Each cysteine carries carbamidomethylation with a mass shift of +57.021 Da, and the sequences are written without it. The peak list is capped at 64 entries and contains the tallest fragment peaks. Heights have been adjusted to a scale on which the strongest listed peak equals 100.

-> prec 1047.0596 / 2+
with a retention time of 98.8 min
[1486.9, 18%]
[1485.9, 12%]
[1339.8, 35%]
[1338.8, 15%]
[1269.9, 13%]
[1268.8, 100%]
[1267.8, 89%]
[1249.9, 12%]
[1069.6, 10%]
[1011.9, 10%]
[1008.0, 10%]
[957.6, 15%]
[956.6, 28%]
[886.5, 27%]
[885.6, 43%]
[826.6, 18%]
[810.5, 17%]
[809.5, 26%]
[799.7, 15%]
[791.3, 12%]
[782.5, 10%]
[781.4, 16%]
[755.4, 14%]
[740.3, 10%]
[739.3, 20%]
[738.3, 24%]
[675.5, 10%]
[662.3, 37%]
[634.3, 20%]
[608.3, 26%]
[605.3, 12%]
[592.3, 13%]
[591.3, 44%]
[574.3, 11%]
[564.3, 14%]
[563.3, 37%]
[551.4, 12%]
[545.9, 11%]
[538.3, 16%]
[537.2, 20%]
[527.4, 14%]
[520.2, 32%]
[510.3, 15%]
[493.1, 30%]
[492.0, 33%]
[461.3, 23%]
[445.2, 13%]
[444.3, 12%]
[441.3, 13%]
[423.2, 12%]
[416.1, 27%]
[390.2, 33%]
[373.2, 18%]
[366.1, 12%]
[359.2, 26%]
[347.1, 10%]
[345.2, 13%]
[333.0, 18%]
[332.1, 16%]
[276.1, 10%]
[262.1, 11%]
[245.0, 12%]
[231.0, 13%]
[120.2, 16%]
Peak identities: 276.1 -> b3, 332.1 -> y3, 373.2 -> b4-NH3, 390.2 -> b4, 445.2 -> y4, 520.2 -> b5-NH3, 537.2 -> b5, 574.3 -> y5, 591.3 -> b6-NH3, 592.3 -> b6-NH3 isotope, 608.3 -> b6, 634.3 -> y12 2+, 675.5 -> y6, 738.3 -> b7-NH3, 755.4 -> b7, 809.5 -> b8-NH3, 810.5 -> b8-NH3 isotope, 885.6 -> y8, 886.5 -> y8 isotope, 956.6 -> y9, 957.6 -> y9 isotope, 1069.6 -> y10, 1267.8 -> y12, 1338.8 -> y13, 1485.9 -> y14
Assignment: FGANFAFAPTLAPLTEINAK (0.99)
Modified residues: none; Chemical formula: C99H149N23O27; Matched intensity: 44%; Bond coverage: 13 of 19; Observed mass: 2092.105 Da; Order not shown by the fragments: F1-A3, P9-T10, P13-L14, N18-K20

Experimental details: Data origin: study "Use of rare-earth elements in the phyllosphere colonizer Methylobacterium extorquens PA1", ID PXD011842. The sample was obtained from Methylorubrum extorquens PA1. Sample conditions: strain: PA1; material: bacterial cells; setting: in planta (Arabidopsis thaliana phyllosphere). The enzyme used for digestion was trypsin. Fragmentation was carried out by HCD, with Orbitrap Fusion as the instrument. MS2 resolution: low (0.5 m/z tolerance).